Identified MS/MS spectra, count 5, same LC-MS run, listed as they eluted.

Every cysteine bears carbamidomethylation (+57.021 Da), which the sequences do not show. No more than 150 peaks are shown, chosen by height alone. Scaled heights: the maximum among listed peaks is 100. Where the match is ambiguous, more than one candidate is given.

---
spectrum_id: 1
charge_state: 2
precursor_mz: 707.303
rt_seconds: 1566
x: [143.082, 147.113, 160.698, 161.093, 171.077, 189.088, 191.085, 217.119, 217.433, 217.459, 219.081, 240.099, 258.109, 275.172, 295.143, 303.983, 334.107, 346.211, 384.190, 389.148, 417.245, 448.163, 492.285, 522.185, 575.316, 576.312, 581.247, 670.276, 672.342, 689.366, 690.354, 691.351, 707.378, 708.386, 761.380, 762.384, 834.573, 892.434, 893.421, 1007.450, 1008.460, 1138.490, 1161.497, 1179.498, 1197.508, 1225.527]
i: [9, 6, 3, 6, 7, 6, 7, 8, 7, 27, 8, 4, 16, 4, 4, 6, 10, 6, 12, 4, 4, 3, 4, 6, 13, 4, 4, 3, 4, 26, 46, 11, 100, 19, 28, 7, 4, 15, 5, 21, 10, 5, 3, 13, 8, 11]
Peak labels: y1 +K at 147.113; y2 +Q at 275.172; y3 +A at 346.211; y4 +A at 417.245; y6 +GT at 575.316; y8 +GE at 761.380; y9 +M at 892.434; y10 +D at 1007.450; y11 +M at 1138.490; y12 +S at 1225.527; b2 +ST at 189.088; b5 +SMD at 522.185; b2-H2O at 171.077; b3-H2O at 258.109; b4-H2O at 389.148; a2 at 161.093; int AA at 143.082; int SM-CO at 191.085; int SM at 219.081; int SMD at 334.107; y8 iso1 at 762.384; y10 iso1 at 1008.460
Best match: STSMDMGEGTAAQK [99%]
Mods: none
Calculated mass: 1412.5912 Da
Taxon: Danio rerio
Neutral mass: 1412.591 Da

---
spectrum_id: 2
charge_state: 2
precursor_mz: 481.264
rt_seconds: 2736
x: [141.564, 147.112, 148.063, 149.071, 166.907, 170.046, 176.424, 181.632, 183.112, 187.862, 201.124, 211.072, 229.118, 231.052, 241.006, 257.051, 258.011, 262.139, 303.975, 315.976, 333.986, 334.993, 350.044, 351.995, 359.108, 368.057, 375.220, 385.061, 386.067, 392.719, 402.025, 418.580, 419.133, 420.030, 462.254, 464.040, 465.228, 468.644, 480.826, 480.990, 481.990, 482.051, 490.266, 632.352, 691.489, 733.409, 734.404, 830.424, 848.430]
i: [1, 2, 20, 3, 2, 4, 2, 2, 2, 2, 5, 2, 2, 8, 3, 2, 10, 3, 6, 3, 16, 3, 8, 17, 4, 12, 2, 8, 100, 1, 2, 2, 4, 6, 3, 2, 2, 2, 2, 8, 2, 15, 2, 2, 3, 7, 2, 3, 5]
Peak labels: y1 +K at 147.112; y2 +D at 262.139; y3 +L at 375.220; y4 +S at 462.254; y6 +GI at 632.352; y7 +T at 733.409; y8 +D at 848.430; b2 +LD at 229.118; y8-H2O at 830.424; a2 at 201.124
Best match: LDTGISLDK [90%]
Mods: none
Calculated mass: 960.5128 Da
Taxon: Danio rerio
Neutral mass: 960.513 Da

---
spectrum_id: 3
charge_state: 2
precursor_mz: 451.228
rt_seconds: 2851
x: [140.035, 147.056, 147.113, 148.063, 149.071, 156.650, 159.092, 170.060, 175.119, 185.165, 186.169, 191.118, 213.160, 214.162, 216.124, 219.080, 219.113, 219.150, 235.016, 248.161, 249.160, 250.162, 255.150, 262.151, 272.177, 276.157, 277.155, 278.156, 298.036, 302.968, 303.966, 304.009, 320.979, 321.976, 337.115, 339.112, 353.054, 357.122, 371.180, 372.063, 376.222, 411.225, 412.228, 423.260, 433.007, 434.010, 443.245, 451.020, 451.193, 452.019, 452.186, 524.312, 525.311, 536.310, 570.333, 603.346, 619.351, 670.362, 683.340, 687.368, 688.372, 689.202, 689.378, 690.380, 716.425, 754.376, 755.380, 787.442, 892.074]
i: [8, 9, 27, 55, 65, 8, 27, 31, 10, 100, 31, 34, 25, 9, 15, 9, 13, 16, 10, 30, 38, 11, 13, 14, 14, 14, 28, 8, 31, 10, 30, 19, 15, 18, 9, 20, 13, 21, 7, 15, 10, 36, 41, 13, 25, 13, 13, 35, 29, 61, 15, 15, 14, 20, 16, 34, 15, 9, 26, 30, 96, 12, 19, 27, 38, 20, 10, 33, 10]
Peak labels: y1 +K at 147.113; y2 +E at 276.157; y4 +FI at 536.310; y5 +M(+15.99) at 683.340; y6 +A at 754.376; b2 +FA at 219.113; y6-CH4SO at 690.380; a2 at 191.118; y6 iso1 at 755.380
Best match: FAM(+15.99)FIEK [90%]
Mods: oxidation on M3
Calculated mass: 900.4415 Da
Neutral mass: 900.441 Da
Looks chimeric with: IVYLYTK, 2+, precursor 450.27. Ions: b2 at 213.160; y2 at 248.161; b3 at 376.222; y3 at 411.225; y4 at 524.312; y5 at 687.368

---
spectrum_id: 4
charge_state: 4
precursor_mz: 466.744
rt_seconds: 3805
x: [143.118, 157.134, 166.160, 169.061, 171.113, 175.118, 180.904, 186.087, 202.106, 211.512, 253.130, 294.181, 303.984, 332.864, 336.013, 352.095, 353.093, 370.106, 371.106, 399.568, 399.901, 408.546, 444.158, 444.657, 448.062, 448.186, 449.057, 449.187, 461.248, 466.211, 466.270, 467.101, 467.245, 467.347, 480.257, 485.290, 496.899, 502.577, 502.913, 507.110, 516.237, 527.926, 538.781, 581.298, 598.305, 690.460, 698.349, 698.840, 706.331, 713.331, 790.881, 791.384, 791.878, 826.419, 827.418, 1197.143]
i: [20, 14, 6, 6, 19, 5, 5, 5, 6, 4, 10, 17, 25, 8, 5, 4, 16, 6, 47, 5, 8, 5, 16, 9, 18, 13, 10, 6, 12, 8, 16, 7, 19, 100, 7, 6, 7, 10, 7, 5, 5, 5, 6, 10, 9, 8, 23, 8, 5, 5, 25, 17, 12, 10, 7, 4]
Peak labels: y1 +R at 175.118; y4 +TGQ at 461.248; y5 +H at 598.305; y6 +D at 713.331; y7 +L at 826.419; y9^2+ +HL at 538.781; y10^3+ +F at 408.546; y12^2+ +GD at 698.349; y14^2+ +GQ at 790.881; b2 +VA at 171.113; a2 at 143.118; y14^2+ iso1 at 791.384; y14^2+ iso2 at 791.878; y7 iso1 at 827.418
Best match: VALGQGDFHLLDHTGQR [99%]
Mods: none
Calculated mass: 1862.9387 Da
Taxon: Danio rerio
Neutral mass: 1862.947 Da

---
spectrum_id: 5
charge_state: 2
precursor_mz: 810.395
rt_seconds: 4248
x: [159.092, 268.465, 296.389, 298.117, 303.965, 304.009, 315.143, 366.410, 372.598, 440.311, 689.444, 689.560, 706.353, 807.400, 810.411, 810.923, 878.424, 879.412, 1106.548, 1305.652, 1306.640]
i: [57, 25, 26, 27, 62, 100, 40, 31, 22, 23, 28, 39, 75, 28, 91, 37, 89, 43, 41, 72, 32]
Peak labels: y6 at 706.353; y7 +T at 807.400; y8 +A at 878.424; y10 +DL at 1106.548; y12 +AQ at 1305.652; b2 +WQ at 315.143; b2-NH3 at 298.117; immonium W at 159.092
Best match: WQAQDLATPEAFSR [90%]
Mods: none
Calculated mass: 1618.7740 Da
Taxon: Danio rerio
Neutral mass: 1618.775 Da

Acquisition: Organism: Danio rerio. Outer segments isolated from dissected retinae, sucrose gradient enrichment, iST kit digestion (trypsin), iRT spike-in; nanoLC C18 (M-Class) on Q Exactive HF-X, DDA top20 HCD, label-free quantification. Conditions of this sample: material: photoreceptor outer segments (retina); genotype: bbs1 knockout; time: adult, 5 months; extract: sucrose gradient enriched outer segments. Digestion of the proteins employed trypsin. Fragmentation technique: HCD.